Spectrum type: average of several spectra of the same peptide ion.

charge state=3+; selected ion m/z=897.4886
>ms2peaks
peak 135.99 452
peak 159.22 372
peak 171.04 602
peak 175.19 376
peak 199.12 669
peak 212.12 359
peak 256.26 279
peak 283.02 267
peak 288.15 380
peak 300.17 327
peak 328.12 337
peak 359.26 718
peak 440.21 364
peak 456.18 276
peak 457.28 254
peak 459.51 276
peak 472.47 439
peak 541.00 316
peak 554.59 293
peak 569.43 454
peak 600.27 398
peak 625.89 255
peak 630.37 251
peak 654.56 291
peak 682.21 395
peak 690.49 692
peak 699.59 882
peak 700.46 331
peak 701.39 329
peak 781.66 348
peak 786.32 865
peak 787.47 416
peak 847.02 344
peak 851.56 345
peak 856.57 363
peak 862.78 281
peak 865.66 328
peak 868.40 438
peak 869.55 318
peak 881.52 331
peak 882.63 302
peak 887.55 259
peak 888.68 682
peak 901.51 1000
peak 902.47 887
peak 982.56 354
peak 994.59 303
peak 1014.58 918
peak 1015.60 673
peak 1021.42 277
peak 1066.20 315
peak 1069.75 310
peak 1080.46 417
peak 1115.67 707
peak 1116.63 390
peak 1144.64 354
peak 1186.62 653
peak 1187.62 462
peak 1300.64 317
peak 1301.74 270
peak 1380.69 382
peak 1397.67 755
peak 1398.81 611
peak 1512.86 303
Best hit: VVTPEVNEIVVNPNATLDWQLALR
Confidence: 0.99
Molecular formula: C121H196N32O37
Calculated mass: 2689.4439 Da
Intensity explained: 50%
Bonds covered: 16 of 23
From protein: Signal transduction histidine-protein kinase BarA (barA, P0AEC5)
Organism: Escherichia coli
Identified fragments: 175.19 y1 | 288.15 y2 | 359.26 y3 | 472.47 y4 | 600.27 y5 | 786.32 y6 | 901.51 y7 | 1014.58 y8 | 1115.67 y9 | 1186.62 y10 | 1300.64 y11 | 1397.67 y12 | 699.59 y12 2+ | 199.12 b2 | 300.17 b3 | 868.40 b8 | 1080.46 b10 | 171.04 a2 | 159.22 immonium W | 787.47 y6 iso1 | 1015.60 y8 iso1 | 1116.63 y9 iso1 | 1187.62 y10 iso1 | 1301.74 y11 iso1 | 1398.81 y12 iso1

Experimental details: The analysed material came from Escherichia coli. Fragmentation by HCD. Fragment masses are of low resolution, good to about 0.5 m/z.